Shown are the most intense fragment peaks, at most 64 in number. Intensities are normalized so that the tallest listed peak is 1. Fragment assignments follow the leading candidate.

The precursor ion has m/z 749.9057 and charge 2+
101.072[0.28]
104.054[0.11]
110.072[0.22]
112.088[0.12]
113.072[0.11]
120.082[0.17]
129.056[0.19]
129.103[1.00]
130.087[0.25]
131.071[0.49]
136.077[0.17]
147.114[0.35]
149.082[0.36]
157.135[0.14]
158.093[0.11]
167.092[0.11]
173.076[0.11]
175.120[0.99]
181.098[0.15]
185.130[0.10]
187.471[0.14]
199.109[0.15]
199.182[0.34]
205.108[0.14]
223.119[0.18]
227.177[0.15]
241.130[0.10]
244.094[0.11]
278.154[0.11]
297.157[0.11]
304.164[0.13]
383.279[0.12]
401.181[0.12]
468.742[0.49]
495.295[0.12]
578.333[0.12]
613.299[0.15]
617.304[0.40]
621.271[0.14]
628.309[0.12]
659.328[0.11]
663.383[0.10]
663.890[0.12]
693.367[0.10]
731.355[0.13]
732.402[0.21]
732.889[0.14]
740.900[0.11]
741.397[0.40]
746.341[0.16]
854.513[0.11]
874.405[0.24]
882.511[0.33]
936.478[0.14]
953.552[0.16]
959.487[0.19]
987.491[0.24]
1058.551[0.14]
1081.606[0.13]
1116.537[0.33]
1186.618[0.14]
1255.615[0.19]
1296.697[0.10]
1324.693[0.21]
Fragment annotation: 175.120 = y1, 304.164 = y2, 617.304 = y5, 746.341 = y6, 874.405 = y7, 987.491 = y8, 1116.537 = y9, 693.367 = y11++, 227.177 = b2, 383.279 = b3, 882.511 = b7, 953.552 = b8, 1081.606 = b9, 1324.693 = b11, 158.093 = y1-NH3, 401.181 = y3-NH3, 1255.615 = y10-NH3, 628.309 = y10-NH3++, 495.295 = b4-NH3, 199.182 = a2, 854.513 = a7, 1296.697 = a11, 740.900 = parent-H2O++, 741.397 = parent-NH3++, 101.072 = immonium Q, 112.088 = immonium R-NH3
Possible identities: {"LLRELQEAQNER": "99%"}
Backbone bonds with an ion: 11 of 11
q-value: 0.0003
Protein match: Bromodomain-containing protein 7 (BRD7, Q9NPI1)
Protein positions: 552-563
Taxon: Homo sapiens
Residues the ladder does not order: none

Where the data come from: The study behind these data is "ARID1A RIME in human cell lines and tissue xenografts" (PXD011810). The material is from Homo sapiens. Experimental condition: treatment: BRG1 immunoprecipitation; extract: chromatin-bound proteins (RIME); method: Q Exactive HF, data-dependent MS2, label-free. Protease for the digest: trypsin. Acquired with HCD fragmentation.